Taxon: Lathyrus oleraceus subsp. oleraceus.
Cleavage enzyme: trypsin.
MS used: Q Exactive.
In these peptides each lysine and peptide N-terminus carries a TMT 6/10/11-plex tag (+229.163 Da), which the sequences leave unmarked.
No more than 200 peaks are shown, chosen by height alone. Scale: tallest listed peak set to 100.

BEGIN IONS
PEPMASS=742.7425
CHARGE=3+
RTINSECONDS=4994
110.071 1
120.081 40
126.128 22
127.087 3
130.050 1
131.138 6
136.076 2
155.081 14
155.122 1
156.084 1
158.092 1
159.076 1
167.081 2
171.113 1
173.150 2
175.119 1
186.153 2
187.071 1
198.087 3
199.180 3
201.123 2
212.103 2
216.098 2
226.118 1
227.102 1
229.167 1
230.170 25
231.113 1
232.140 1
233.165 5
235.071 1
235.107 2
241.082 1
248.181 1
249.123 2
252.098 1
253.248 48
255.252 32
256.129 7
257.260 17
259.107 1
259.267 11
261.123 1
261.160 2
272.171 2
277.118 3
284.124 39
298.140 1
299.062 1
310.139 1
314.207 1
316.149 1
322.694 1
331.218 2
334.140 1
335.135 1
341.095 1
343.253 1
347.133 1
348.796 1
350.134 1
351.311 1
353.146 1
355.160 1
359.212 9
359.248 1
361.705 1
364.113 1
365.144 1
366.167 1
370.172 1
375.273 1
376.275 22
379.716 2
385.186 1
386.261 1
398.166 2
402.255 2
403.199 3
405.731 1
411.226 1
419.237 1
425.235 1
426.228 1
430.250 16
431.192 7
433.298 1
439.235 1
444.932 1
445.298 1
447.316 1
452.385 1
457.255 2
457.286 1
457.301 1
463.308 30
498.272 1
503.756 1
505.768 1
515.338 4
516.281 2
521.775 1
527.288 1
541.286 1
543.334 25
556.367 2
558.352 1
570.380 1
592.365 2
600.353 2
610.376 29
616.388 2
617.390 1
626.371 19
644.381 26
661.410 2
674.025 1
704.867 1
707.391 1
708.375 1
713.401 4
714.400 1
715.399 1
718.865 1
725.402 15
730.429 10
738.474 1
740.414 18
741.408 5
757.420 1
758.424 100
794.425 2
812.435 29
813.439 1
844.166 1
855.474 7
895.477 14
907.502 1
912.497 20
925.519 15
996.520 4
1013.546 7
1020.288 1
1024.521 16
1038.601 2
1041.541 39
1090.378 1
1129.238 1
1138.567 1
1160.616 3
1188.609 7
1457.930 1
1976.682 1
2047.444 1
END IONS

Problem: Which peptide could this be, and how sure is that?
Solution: EALTNPGEFLLSDFSK
P(correct): 0.99
Lower-ranked matches: none

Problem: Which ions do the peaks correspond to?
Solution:
- 758.424: b5
- 120.081: imm(F)
- 284.124: int(PGE)
- 1041.541: b8
- 463.308: y2
- 812.435: y5
- 610.376: y3
- 644.381: b4
- 543.334: b3
- 230.170: intact tag
- 126.128: tag reporter
- 376.275: y1
- 912.497: b7
- 626.371: b4-H2O
- 740.414: b5-H2O
- 1024.521: b8-NH3
- 430.250: b2
- 925.519: y6
- 725.402: y4
- 155.081: int(PG)
- 895.477: b7-NH3
- 730.429: a5
- 359.212: b1
- 855.474: b6
- 1013.546: a8
- 1188.609: b9
- 431.192: int(PGEF)
- 131.138: tag reporter
- 233.165: int(FL-CO)
- 515.338: a3
- 198.087: int(TN-H2O)
- 127.087: int(PG-CO)
- 277.118: int(EF)
- 1160.616: a9
- 261.160: int(FL)
- 212.103: int(NP)
- 331.218: a1
- 616.388: a4
- 249.123: int(EF-CO)
- 794.425: y5-H2O
- 402.255: a2
- 398.166: int(NPGE)
- 1038.601: y7
- 201.123: int(LS)
- 235.107: int(FS)
- 592.365: y3-H2O
- 216.098: int(TN)
- 445.298: y2-H2O
- 359.248: y1-NH3
- 907.502: y6-H2O
- 316.149: int(LSD)
- 334.140: int(GEF)
- 187.071: int(GE)
- 707.391: y4-H2O
- 708.375: y4-NH3
- 298.140: int(LSD-H2O)
- 370.172: int(TNPG)
- 350.134: int(SDF)
- 156.084: int(PG) isotope
- 159.076: int(GE-CO)
- 314.207: int(LLS)
- 259.107: int(EF-H2O)
- 617.390: a4 isotope
- 813.439: y5 isotope

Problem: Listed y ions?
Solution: y1, y2, y3, y4, y5, y6 and y7.

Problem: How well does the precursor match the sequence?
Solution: Referenced to the computed m/z of 742.7401, the error is +3.2 ppm.

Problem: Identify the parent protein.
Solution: E1 ubiquitin-activating enzyme (KIW84_021777, A0A9D4YDA1, Pisum sativum), residues 363 to 378 (shared; other genes: 1).